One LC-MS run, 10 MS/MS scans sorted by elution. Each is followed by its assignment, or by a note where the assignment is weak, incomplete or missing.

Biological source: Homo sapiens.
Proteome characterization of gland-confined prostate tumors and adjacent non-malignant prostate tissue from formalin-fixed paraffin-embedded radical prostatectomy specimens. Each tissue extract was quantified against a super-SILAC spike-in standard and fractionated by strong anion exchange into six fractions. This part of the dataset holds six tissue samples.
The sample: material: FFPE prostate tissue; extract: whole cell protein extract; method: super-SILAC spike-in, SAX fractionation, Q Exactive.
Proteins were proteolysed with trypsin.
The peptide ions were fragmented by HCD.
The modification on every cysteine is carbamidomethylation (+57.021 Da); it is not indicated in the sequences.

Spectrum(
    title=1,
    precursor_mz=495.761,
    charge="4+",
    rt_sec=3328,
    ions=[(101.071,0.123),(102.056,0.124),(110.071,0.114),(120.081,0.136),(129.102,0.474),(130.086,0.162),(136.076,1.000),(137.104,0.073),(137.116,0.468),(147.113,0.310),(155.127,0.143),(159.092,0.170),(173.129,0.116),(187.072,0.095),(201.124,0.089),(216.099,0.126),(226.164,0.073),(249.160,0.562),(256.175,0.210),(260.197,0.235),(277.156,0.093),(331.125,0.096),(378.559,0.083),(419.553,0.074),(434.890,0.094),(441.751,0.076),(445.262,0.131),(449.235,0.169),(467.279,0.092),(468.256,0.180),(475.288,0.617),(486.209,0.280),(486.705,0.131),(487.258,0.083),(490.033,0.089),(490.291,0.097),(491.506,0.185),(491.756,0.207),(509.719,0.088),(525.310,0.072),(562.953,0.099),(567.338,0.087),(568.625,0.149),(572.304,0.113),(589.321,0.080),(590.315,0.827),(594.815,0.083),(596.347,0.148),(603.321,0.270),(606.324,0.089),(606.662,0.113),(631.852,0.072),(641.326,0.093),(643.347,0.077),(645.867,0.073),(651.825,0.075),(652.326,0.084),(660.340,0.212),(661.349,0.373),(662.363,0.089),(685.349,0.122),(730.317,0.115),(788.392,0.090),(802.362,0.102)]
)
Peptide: YIKSHYKVGENADSQIK
Probability correct: 0.99
Fragment assignments: 147.113 (y1) | 260.197 (y2) | 475.288 (y4) | 590.315 (y5) | 661.349 (y6) | 594.815 (y11^2) | 788.392 (y14^2) | 568.625 (y15^3) | 606.324 (y16^3) | 277.156 (b2) | 603.321 (b10^2) | 660.340 (b11^2) | 129.102 (y1-H2O) | 130.086 (y1-NH3) | 572.304 (y5-H2O) | 643.347 (y6-H2O) | 651.825 (b11-NH3^2) | 249.160 (a2) | 491.506 (prec-NH3^4) | 187.072 (int. GE) | 216.099 (int. SQ) | 331.125 (int. DSQ) | 101.071 (imm Q) | 102.056 (imm E) | 110.071 (imm H) | 136.076 (imm Y) | 491.756 (prec-NH3^4+i) | 606.662 (y16^3+i) | 652.326 (b11-NH3^2+i)

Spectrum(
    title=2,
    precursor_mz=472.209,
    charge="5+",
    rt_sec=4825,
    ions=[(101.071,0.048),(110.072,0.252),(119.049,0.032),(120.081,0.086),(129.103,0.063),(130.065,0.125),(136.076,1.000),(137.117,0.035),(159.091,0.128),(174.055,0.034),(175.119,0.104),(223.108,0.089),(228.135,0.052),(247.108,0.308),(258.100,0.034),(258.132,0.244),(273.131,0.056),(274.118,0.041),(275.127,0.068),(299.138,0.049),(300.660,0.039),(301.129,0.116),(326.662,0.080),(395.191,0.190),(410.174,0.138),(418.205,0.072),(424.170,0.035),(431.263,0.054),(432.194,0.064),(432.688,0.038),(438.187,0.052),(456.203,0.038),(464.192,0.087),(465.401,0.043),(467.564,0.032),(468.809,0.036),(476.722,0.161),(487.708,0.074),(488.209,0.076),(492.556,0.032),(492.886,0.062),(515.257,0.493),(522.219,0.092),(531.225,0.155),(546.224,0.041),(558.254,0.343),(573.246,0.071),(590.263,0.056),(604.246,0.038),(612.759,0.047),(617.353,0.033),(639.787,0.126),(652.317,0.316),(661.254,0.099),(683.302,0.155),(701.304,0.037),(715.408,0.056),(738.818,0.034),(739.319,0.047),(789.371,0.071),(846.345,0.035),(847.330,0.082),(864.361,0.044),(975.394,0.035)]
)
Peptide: QYN(deam)RDWQSYYYHHPQDR
Probability correct: 0.95
Fragment assignments: 175.119 (y1) | 418.205 (y3) | 515.257 (y4) | 258.132 (y4^2) | 652.317 (y5) | 326.662 (y5^2) | 789.371 (y6) | 395.191 (y6^2) | 476.722 (y7^2) | 558.254 (y8^2) | 639.787 (y9^2) | 683.302 (y10^2) | 864.361 (b6) | 432.688 (b6^2) | 738.818 (y11-NH3^2) | 274.118 (b2-H2O) | 661.254 (b5-NH3) | 847.330 (b6-NH3) | 424.170 (b6-NH3^2) | 975.394 (b7-NH3) | 487.708 (b7-H2O^2) | 531.225 (b8-H2O^2) | 612.759 (b9-H2O^2) | 101.071 (a1) | 275.127 (int. HH) | 301.129 (int. YH) | 438.187 (int. YHH) | 464.192 (int. YYH) | 110.072 (imm H) | 136.076 (imm Y) | 159.091 (imm W) | 488.209 (b7-H2O^2+i) | 739.319 (y11-NH3^2+i)

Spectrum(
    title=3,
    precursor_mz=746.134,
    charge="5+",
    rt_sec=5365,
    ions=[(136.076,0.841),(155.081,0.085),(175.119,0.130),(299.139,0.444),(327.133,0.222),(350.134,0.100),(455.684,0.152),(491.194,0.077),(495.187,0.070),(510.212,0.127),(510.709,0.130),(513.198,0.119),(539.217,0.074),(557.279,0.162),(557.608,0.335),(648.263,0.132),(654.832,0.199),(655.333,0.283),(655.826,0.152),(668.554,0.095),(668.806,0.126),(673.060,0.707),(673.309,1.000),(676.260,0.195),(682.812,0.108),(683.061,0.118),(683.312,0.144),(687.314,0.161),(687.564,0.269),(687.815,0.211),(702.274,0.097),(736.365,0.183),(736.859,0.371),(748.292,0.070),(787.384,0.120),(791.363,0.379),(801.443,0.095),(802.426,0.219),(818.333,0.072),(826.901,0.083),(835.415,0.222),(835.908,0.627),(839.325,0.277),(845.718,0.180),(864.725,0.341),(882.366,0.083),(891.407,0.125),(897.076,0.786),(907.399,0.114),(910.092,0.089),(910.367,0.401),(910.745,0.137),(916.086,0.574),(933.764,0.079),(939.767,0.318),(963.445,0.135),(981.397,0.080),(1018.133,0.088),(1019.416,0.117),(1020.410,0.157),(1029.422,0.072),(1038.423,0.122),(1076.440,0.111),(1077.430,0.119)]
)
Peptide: YYEGYYAAGPGYGGRN(deam)DSDPTYGQQGHPNTWKR
Probability correct: 0.30
Alternatives: YYEGYYAAGPGYGGRNDSDPTYGQQGHPN(deam)TWKR (confidence 0.25); YYEGYYAAGPGYGGRNDSDPTYGQQGHPNTWKR as its M+1 isotope (confidence 0.10); YYEGYYAAGPGYGGRNDSDPTYGQQ(deam)GHPNTWKR (confidence 0.10)
Fragment assignments for the leading candidate: 175.119 (y1) | 801.443 (y6) | 654.832 (y11^2) | 736.365 (y12^2) | 835.415 (y14^2) | 557.279 (y14^3) | 791.363 (y21^3) | 845.718 (y22^3) | 864.725 (y23^3) | 897.076 (y24^3) | 916.086 (y25^3) | 939.767 (y26^3) | 963.445 (y27^3) | 327.133 (b2) | 513.198 (b4) | 676.260 (b5) | 839.325 (b6) | 910.367 (b7) | 981.397 (b8) | 1038.423 (b9) | 1029.422 (b19^2) | 826.901 (y14-NH3^2) | 495.187 (b4-H2O) | 1020.410 (b9-H2O) | 299.139 (a2) | 648.263 (a5) | 882.366 (a7) | 155.081 (int. GP) | 350.134 (int. YEG) | 136.076 (imm Y) | 655.333 (y11^2+i)

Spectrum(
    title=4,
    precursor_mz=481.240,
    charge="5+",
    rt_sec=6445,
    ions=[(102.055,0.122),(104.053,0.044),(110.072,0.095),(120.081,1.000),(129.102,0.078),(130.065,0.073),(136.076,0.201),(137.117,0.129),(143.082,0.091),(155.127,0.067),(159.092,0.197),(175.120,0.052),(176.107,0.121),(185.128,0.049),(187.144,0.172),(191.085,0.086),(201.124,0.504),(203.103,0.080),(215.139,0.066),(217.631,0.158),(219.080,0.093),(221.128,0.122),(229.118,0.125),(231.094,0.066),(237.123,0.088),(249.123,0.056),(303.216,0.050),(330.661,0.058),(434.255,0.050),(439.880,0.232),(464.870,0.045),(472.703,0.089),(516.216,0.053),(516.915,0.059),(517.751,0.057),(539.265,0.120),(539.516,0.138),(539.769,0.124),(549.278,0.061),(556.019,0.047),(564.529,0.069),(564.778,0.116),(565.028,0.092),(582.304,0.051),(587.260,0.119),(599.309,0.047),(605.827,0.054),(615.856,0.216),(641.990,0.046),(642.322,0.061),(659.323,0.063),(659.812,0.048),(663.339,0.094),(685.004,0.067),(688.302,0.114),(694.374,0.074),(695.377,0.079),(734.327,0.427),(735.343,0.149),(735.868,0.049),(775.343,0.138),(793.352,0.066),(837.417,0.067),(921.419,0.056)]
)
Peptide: FTTEEALRHPWLQDEDMKR
Probability correct: 0.99
Fragment assignments: 175.120 (y1) | 303.216 (y2) | 434.255 (y3) | 217.631 (y3^2) | 549.278 (y4) | 793.352 (y6) | 921.419 (y7) | 517.751 (y8^2) | 659.323 (y10^2) | 439.880 (y10^3) | 641.990 (y15^3) | 685.004 (y16^3) | 249.123 (b2) | 330.661 (y5-H2O^2) | 775.343 (y6-H2O) | 221.128 (a2) | 102.055 (imm E) | 104.053 (imm M) | 110.072 (imm H) | 120.081 (imm F) | 159.092 (imm W) | 642.322 (y15^3+i)

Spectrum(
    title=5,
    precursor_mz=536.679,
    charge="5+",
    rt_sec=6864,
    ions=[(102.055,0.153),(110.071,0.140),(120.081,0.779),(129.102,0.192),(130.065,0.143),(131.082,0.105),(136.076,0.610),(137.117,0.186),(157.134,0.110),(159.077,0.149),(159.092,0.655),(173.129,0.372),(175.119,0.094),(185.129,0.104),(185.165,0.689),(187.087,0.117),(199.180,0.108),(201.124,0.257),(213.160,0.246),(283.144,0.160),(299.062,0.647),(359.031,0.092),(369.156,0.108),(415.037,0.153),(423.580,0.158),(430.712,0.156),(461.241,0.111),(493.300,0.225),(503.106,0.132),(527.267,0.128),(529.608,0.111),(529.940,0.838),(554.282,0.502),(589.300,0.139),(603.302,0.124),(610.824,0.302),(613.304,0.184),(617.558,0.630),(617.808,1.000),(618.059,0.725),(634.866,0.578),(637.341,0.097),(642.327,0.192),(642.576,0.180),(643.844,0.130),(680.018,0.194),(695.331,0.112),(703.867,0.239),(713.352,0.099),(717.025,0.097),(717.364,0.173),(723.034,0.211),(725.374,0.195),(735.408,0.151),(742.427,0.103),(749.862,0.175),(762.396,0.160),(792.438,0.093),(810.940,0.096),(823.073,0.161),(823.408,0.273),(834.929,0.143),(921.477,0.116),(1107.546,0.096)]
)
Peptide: IVGGWECEKHSQPWQVLVASRGR
Probability correct: 0.90
Fragment assignments: 175.119 (y1) | 493.300 (y9^2) | 634.866 (y11^2) | 423.580 (y11^3) | 810.940 (y14^2) | 680.018 (y17^3) | 723.034 (y18^3) | 823.073 (y21^3) | 213.160 (b2) | 642.327 (b6) | 185.165 (a2) | 102.055 (imm E) | 110.071 (imm H) | 159.092 (imm W) | 823.408 (y21^3+i)

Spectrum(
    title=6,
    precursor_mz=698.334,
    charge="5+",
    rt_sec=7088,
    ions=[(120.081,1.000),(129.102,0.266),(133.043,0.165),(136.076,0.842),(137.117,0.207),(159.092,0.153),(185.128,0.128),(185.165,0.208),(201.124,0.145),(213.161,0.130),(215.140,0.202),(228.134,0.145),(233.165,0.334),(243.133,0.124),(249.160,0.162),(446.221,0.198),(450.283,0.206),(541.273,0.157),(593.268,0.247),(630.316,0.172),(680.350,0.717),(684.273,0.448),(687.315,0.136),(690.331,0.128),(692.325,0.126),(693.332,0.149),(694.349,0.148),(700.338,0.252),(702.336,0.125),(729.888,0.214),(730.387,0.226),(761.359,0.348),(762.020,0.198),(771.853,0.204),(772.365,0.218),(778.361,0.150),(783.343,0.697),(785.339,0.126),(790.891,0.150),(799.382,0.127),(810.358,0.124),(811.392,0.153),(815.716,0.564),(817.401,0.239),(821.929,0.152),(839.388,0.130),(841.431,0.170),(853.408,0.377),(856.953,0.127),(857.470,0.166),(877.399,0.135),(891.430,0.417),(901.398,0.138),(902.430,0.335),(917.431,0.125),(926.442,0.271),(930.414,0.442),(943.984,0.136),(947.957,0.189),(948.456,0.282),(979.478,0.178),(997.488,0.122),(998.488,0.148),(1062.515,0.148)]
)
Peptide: HISEGCVFIYCQVGEKPYWKDPNN(deam)DFRK
Probability correct: 0.45
Alternatives: HISEGCVFIYCQVGEKPYWKDPN(deam)NDFRK (confidence 0.45)
Positional isomers that this scan does not fully resolve.
Fragment assignments for the leading candidate: 450.283 (y3) | 891.430 (y7) | 446.221 (y7^2) | 947.957 (y15^2) | 997.488 (y16^2) | 761.359 (y18^3) | 815.716 (y19^3) | 853.408 (y20^3) | 902.430 (y21^3) | 684.273 (b6) | 783.343 (b7) | 930.414 (b8) | 129.102 (y1-H2O) | 201.124 (int. IS) | 228.134 (int. QV) | 593.268 (int. YWKD) | 120.081 (imm F) | 133.043 (imm C(cam)) | 136.076 (imm Y) | 159.092 (imm W) | 948.456 (y15^2+i)

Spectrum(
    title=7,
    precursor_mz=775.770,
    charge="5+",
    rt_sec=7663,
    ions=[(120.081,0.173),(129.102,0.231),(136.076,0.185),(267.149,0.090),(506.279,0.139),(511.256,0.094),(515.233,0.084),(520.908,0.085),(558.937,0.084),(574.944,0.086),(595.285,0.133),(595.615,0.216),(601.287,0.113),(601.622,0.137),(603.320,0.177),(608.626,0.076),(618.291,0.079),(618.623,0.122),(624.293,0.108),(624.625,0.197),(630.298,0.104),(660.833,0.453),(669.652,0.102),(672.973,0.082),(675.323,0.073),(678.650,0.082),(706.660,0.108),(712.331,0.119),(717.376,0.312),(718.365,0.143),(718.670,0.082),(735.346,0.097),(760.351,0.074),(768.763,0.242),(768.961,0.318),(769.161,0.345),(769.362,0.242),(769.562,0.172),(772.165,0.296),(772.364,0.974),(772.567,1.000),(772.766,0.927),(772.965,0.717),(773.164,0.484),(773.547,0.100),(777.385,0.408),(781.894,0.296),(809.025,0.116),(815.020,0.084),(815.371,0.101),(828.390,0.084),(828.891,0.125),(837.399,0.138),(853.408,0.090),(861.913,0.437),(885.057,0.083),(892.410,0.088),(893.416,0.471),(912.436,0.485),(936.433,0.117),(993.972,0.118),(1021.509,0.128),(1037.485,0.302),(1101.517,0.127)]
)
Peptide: QAKQEMMEYRHQIQSYTCEIDALKGTNDSLMR
Probability correct: 0.90
Fragment assignments: 506.279 (y4) | 735.346 (y6) | 893.416 (y8) | 1021.509 (y9) | 511.256 (y9^2) | 603.320 (y11^2) | 660.833 (y12^2) | 717.376 (y13^2) | 781.894 (y14^2) | 861.913 (y15^2) | 574.944 (y15^3) | 912.436 (y16^2) | 608.626 (y16^3) | 993.972 (y17^2) | 1037.485 (y18^2) | 1101.517 (y19^2) | 520.908 (b12^3) | 837.399 (b13^2) | 601.287 (b14^3) | 630.298 (b15^3) | 828.390 (b13-H2O^2) | 828.891 (b13-NH3^2) | 936.433 (b15-NH3^2) | 772.165 (prec-H2O^5) | 136.076 (imm Y) | 601.622 (b14^3+i) | 772.364 (prec-H2O^5+i) | 772.567 (prec-H2O^5+2i) | 772.766 (prec-H2O^5+3i)

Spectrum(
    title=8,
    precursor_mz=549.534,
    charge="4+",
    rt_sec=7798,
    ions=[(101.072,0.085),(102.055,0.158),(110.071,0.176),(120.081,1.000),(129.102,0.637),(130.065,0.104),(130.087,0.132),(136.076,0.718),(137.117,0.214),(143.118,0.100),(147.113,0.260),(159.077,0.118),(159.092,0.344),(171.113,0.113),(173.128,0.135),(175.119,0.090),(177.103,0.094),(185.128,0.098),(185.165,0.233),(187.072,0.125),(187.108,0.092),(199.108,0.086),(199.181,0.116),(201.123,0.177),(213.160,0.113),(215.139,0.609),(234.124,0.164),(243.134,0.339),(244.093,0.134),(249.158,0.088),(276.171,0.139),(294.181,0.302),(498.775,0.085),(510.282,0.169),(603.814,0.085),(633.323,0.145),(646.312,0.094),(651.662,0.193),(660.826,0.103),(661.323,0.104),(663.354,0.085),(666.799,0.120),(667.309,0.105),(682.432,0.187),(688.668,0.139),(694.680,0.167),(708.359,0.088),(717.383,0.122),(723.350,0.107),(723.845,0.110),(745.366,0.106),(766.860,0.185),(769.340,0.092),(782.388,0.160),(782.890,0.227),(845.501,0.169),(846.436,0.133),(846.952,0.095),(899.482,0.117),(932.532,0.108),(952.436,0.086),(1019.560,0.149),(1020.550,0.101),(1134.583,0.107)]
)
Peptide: IENFKSGVDADSSYFKIFK
Probability correct: 0.99
Fragment assignments: 147.113 (y1) | 294.181 (y2) | 682.432 (y5) | 845.501 (y6) | 932.532 (y7) | 1019.560 (y8) | 510.282 (y8^2) | 1134.583 (y9) | 660.826 (y11^2) | 782.388 (y14^2) | 846.436 (y15^2) | 651.662 (y17^3) | 694.680 (y18^3) | 243.134 (b2) | 129.102 (y1-H2O) | 130.087 (y1-NH3) | 276.171 (y2-H2O) | 215.139 (a2) | 159.077 (int. DA-CO) | 187.072 (int. DA) | 244.093 (int. EN) | 102.055 (imm E) | 120.081 (imm F) | 136.076 (imm Y) | 661.323 (y11^2+i) | 782.890 (y14^2+i)

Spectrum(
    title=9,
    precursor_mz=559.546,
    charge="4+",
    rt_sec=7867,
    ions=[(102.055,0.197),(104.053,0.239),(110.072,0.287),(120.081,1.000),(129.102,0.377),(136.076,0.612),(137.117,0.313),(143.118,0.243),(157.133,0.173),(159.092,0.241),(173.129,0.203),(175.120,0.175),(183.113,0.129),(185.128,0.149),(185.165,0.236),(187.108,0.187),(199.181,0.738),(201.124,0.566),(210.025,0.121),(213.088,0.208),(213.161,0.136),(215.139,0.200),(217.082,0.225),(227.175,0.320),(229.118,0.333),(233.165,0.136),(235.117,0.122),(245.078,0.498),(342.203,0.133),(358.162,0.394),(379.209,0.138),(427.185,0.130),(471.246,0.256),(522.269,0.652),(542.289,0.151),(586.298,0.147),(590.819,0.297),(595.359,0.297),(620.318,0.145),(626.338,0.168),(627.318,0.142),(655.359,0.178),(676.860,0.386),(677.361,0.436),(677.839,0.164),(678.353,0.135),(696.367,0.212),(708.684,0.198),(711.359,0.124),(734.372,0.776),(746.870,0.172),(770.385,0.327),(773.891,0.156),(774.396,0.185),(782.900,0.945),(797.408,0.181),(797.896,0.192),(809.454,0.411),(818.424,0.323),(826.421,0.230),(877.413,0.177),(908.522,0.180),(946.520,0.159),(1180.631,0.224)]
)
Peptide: LLDELSPN(deam)TAPHKYYIGFR
Probability correct: 0.99
Fragment assignments: 175.120 (y1) | 379.209 (y3) | 655.359 (y5) | 818.424 (y6) | 946.520 (y7) | 542.289 (y8^2) | 1180.631 (y9) | 590.819 (y9^2) | 626.338 (y10^2) | 676.860 (y11^2) | 734.372 (y12^2) | 782.900 (y13^2) | 522.269 (y13^3) | 826.421 (y14^2) | 227.175 (b2) | 342.203 (b3) | 471.246 (b4) | 773.891 (y13-H2O^2) | 774.396 (y13-NH3^2) | 199.181 (a2) | 173.129 (int. LS-CO) | 183.113 (int. LS-H2O) | 201.124 (int. LS) | 213.088 (int. PN(deam)) | 217.082 (int. N(deam)T) | 229.118 (int. LD) | 235.117 (int. PH) | 245.078 (int. DE) | 358.162 (int. LDE) | 102.055 (imm E) | 110.072 (imm H) | 120.081 (imm F) | 136.076 (imm Y) | 677.361 (y11^2+i)

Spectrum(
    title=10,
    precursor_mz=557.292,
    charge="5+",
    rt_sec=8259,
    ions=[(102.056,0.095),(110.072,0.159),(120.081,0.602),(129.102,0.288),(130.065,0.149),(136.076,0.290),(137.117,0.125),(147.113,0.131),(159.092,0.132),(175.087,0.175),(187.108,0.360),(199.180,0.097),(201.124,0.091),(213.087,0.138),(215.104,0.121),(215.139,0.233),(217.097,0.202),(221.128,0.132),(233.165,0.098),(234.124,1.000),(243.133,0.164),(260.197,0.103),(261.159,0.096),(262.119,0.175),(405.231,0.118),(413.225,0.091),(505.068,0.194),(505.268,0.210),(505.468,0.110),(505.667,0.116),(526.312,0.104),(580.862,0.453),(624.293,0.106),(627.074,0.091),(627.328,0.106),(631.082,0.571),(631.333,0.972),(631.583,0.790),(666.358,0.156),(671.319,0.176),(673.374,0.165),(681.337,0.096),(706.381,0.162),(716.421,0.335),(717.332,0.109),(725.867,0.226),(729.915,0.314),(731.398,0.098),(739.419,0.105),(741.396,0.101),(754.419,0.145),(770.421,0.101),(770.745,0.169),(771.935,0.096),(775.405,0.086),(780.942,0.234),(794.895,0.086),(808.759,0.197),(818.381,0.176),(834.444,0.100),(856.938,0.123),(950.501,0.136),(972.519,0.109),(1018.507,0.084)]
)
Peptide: NFPDLDRIVYVNEKEGGPN(deam)NHLLK
Probability correct: 0.45
Alternatives: NFPDLDRIVYVNEKEGGPNN(deam)HLLK (confidence 0.45)
Positional isomers that this scan does not fully resolve.
Fragment assignments for the leading candidate: 147.113 (y1) | 260.197 (y2) | 739.419 (y6) | 950.501 (y9) | 725.867 (y13^2) | 775.405 (y14^2) | 856.938 (y15^2) | 770.421 (y20^3) | 808.759 (y21^3) | 505.068 (y22^5) | 262.119 (b2) | 129.102 (y1-H2O) | 234.124 (a2) | 102.056 (imm E) | 110.072 (imm H) | 120.081 (imm F) | 136.076 (imm Y) | 505.268 (y22^5+i) | 505.468 (y22^5+2i) | 505.667 (y22^5+3i)